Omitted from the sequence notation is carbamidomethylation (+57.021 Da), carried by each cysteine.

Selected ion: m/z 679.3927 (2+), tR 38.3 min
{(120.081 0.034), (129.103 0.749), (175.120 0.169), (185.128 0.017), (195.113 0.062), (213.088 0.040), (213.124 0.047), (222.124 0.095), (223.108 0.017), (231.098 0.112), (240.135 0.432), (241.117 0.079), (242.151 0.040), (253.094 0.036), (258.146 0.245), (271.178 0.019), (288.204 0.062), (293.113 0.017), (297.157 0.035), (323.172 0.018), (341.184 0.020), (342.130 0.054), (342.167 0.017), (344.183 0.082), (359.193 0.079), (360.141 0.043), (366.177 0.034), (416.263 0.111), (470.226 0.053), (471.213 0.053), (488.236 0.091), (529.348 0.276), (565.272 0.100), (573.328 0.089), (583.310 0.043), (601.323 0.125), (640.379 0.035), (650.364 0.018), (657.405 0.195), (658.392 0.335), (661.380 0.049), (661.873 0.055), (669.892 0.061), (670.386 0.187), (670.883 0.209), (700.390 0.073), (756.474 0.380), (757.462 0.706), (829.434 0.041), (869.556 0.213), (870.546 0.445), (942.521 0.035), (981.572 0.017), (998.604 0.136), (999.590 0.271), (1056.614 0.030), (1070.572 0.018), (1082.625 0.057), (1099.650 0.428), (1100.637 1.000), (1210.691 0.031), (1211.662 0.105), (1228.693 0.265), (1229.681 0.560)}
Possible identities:
#1 KETEIVQ[Deamidated]LQIR, confident
Monoisotopic mass: 1356.7613 Da
Mass error: +7.0 ppm
Share of listed intensity explained: 67%
Backbone bonds with an ion: 10 of 10
Stretches of unproven order: none
Peak identities: 175.120 = y1, 213.088 = internal ET-H2O, 231.098 = internal ET, 240.135 = b2-H2O, 241.117 = b2-NH3, 242.151 = internal LQ, 258.146 = b2, 271.178 = y2-NH3, 288.204 = y2, 341.184 = b3-H2O, 342.130 = internal ETE-H2O, 342.167 = b3-NH3, 344.183 = internal TEI, 359.193 = b3, 360.141 = internal ETE, 416.263 = y3, 470.226 = b4-H2O, 471.213 = b4-NH3, 488.236 = b4, 529.348 = y4, 573.328 = a5, 583.310 = b5-H2O, 601.323 = b5, 658.392 = y5, 670.386 = precursor-H2O^2, 670.883 = precursor-NH3^2, 700.390 = b6, 757.462 = y6, 829.434 = b7, 870.546 = y7, 942.521 = b8, 981.572 = y8-H2O, 999.590 = y8, 1070.572 = b9, 1082.625 = y9-H2O, 1100.637 = y9, 1211.662 = y10-H2O, 1229.681 = y10

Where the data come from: The sample was prepared from Homo sapiens. Protease for the digest: trypsin. Method used for fragmentation: HCD.